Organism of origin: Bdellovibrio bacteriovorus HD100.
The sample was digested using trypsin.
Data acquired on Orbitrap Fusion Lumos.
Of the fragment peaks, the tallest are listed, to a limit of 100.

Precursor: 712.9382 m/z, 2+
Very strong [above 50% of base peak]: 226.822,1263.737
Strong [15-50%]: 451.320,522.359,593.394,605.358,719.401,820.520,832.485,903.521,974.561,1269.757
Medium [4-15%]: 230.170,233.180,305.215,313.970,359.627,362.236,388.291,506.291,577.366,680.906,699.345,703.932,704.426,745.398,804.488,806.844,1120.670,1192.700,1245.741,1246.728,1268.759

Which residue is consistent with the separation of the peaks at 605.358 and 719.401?
Measured gap 114.043 versus residue mass 114.043: a match to asparagine (N).

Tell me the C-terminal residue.
Lysine, written K.

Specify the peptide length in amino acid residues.
Peptide length = 9 residues.

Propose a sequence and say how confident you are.
[+304.2071]-GSGVNIAAK[+304.2071]
How sure: secure

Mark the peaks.
y1+ 451.320 | y2+ 522.359 | y3+ 593.394 | y5+ 820.520 | b1+ 362.236 | b3+ 506.291 | b4+ 605.358 | b5+ 719.401 | b6+ 832.485 | b7+ 903.521 | b8+ 974.561 | a4+ 577.366 | a6+ 804.488 | p-H2O++ 703.932 | p-NH3++ 704.426 | cleaved tag 305.215

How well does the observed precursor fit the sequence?
The m/z should be 712.9395 in theory, so the error is -1.8 ppm.

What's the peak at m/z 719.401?
That's b5+ at m/z 719.401, in other words the first 5 residues (GSGVN), charge 1+.

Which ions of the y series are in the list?
y1, y2, y3 and y5.